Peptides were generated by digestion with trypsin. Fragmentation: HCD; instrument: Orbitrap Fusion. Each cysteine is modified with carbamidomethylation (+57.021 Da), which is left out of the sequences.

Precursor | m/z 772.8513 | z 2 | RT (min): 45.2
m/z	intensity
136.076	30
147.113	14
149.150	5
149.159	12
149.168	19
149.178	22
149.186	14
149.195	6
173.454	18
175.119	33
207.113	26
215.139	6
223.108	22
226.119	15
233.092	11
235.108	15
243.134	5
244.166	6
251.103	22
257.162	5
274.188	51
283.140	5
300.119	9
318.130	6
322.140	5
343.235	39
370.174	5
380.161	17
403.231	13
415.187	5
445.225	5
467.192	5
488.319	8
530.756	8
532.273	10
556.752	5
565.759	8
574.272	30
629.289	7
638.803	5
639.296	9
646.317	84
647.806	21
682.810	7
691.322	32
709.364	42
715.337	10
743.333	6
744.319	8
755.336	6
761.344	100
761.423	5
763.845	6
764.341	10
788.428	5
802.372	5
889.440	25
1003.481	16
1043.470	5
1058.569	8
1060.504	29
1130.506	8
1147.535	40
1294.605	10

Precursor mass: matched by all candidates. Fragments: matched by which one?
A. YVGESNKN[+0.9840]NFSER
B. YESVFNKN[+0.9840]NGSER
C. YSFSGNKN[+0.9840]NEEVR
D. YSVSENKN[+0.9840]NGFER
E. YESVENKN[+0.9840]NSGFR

The answer is C. Matching b and y ions: 2 for A, 2 for B, 17 for C, 5 for D and 2 for E.

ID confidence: 98%
What each peak is:
ion	m/z
y1+	175.119
y2+	274.188
y3+	403.231
y4+	532.273
y5+	646.317
y6+	761.344
y7+	889.440
y7++	445.225
y8+	1003.481
y9+	1060.504
y9++	530.756
y10+	1147.535
y10++	574.272
y11+	1294.605
y11++	647.806
y12++	691.322
b2+	251.103
y2-NH3+	257.162
y5-NH3+	629.289
y6-H2O+	743.333
y6-NH3+	744.319
y9-NH3+	1043.470
y10-NH3+	1130.506
y10-NH3++	565.759
y11-H2O++	638.803
y11-NH3++	639.296
y12-NH3++	682.810
b2-H2O+	233.092
b3-H2O+	380.161
b4-H2O+	467.192
a2+	223.108
a3+	370.174
precursor-H2O++	763.845
precursor-NH3++	764.341
int. SF-CO	207.113
int. SF	235.108
int. SFS	322.140
Imm-Y	136.076